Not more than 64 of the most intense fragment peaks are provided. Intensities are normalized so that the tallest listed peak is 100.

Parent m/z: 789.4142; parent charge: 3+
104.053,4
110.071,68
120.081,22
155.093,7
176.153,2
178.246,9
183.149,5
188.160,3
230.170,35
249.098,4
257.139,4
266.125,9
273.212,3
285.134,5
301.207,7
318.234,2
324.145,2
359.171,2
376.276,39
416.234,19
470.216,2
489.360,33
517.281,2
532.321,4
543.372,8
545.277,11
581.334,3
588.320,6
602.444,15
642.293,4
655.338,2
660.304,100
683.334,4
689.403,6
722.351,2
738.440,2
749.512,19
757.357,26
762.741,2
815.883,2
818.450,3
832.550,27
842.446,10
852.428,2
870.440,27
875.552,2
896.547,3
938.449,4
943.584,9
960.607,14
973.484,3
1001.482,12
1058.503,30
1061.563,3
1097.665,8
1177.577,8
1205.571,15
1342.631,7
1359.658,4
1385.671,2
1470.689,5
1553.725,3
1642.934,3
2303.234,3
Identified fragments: {"y(1) +K(tmt)": 376.276, "y(2) +L": 489.360, "y(3) +L": 602.444, "y(4) +F": 749.512, "y(5) +M(ox)": 896.547, "y(7)++ +HQ": 581.334, "b(1) +(tmt)-A": 301.207, "b(2) +D": 416.234, "b(3) +E": 545.277, "b(4) +D": 660.304, "b(5) +P": 757.357, "b(6) +I": 870.440, "b(7) +M": 1001.482, "b(8) +G": 1058.503, "b(9) +F": 1205.571, "b(10) +H": 1342.631, "b(11) +Q": 1470.689, "y(5)-CH4SO": 832.550, "y(6)-CH4SO": 960.607, "y(7)-CH4SO": 1097.665, "y(12)-CH4SO": 1642.934, "b(4)-H2O": 642.293, "b(6)-H2O": 852.428, "b(12)-CH4SO": 1553.725, "a(1)": 273.212, "a(3)": 517.281, "a(6)": 842.446, "a(7)": 973.484, "a(9)": 1177.577, "FH-CO internal": 257.139, "HQ internal": 266.125, "FH internal": 285.134, "GFHQ internal": 470.216, "PIMGFH internal": 683.334, "M immonium": 104.053, "H immonium": 110.071, "F immonium": 120.081, "whole tag": 230.170}
Candidate: (tmt)-ADEDPIMGFHQM(ox)FLLK(tmt)
Confidence: 99%
Theoretical neutral mass: 2365.2216 Da; Precursor mass error: -0.4 ppm; Share of listed intensity explained: 85%; Cleavages seen: 15 of 15; Organism: Homo sapiens; Observed mass: 2365.221 Da

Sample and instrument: Material from Homo sapiens was analysed. Experimental condition: material: secretome (cell culture supernatant). The proteins had been digested by trypsin. The peptides were measured on Q Exactive.